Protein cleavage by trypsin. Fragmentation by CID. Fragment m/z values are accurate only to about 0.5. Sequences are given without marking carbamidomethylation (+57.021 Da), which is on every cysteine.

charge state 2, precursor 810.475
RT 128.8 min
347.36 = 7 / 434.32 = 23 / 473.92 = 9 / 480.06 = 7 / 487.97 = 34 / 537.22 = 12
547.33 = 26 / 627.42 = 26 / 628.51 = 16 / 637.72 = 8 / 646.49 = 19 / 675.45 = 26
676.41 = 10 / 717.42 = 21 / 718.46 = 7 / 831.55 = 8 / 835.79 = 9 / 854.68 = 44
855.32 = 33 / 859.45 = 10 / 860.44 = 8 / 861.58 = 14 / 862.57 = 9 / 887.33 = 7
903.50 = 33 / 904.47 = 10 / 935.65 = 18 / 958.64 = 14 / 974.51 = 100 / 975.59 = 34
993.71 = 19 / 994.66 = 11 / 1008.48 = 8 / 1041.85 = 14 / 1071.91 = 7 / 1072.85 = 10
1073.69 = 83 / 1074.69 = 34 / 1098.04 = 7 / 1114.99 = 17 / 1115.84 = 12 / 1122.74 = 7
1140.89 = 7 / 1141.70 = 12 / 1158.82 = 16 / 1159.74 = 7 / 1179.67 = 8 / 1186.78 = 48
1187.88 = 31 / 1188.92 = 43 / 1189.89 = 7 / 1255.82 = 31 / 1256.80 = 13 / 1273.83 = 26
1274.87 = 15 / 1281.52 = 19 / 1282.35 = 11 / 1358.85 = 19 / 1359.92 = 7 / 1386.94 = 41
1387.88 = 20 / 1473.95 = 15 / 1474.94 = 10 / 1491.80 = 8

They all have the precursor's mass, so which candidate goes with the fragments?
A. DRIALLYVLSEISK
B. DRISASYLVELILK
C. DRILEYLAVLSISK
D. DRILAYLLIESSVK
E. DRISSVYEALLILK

C. Matched b and y ion counts: 6 for A, 1 for B, 18 for C, 5 for D and 1 for E.

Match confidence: 99%
Explained peaks: 347.36 is y3, 434.32 is y4, 487.97 is b8++, 547.33 is y5, 627.42 is b5, 646.49 is y6, 717.42 is y7, 718.46 is y7 iso1, 903.50 is b7, 904.47 is b7 iso1, 974.51 is b8, 975.59 is b8 iso1, 993.71 is y9, 994.66 is y9 iso1, 1073.69 is b9, 1074.69 is b9 iso1, 1122.74 is y10, 1186.78 is b10, 1187.88 is b10 iso1, 1255.82 is b11-H2O, 1273.83 is b11, 1274.87 is b11 iso1, 1358.85 is a12, 1386.94 is b12, 1387.88 is b12 iso1, 1473.95 is b13, 1474.94 is b13 iso1